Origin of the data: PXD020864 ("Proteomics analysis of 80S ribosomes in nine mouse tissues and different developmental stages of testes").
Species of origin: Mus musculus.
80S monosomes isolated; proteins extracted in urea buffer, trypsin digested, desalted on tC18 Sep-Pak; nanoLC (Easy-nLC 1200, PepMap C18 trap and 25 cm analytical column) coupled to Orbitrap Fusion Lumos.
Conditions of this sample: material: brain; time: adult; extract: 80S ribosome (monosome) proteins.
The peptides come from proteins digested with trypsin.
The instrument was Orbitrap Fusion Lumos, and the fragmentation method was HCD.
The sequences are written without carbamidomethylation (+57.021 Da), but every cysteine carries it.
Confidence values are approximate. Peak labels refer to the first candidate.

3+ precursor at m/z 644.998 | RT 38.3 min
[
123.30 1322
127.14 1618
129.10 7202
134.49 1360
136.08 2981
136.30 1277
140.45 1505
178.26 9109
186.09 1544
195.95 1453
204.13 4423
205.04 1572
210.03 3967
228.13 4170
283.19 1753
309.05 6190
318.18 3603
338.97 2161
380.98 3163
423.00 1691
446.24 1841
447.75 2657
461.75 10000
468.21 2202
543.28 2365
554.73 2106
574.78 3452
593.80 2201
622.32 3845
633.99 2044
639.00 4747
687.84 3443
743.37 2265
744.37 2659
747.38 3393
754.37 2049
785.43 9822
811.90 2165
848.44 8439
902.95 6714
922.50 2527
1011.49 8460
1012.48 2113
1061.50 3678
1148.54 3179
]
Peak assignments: y2 +GK at 204.13, y3 +N at 318.18, y4 +Q at 446.24, y7 +GML at 747.38, y8 +T at 848.44, y9 +Y at 1011.49, y10 +H at 1148.54, y10(2+) at 574.78, y16(2+) at 902.95, b7 at 785.43, b8 +H at 922.50, b8(2+) at 461.75, b9(2+) +Y at 543.28, b10(2+) +T at 593.80, b11(2+) +G at 622.32, b12(2+) +M at 687.84, b13(2+) +L at 744.37, y1-18 at 129.10, precursor-18(3+) at 639.00, int(GQ) at 186.09, Imm-Y at 136.08
Peptide: KGQICVVHYTGMLQNGK
Estimated probability: 99%
Modified residues: only the fixed ones | Molecular formula: C83H137N25O24S2 | Theoretical neutral mass: 1931.9710 Da | Share of listed intensity explained: 60% | Bonds covered: 10 of 16 | Protein match: Peptidyl-prolyl cis-trans isomerase FKBP1B (Fkbp1b, Q9Z2I2) | Precursor neutral mass: 1931.972 Da | Order taken from the database: G2-V7, G16-K17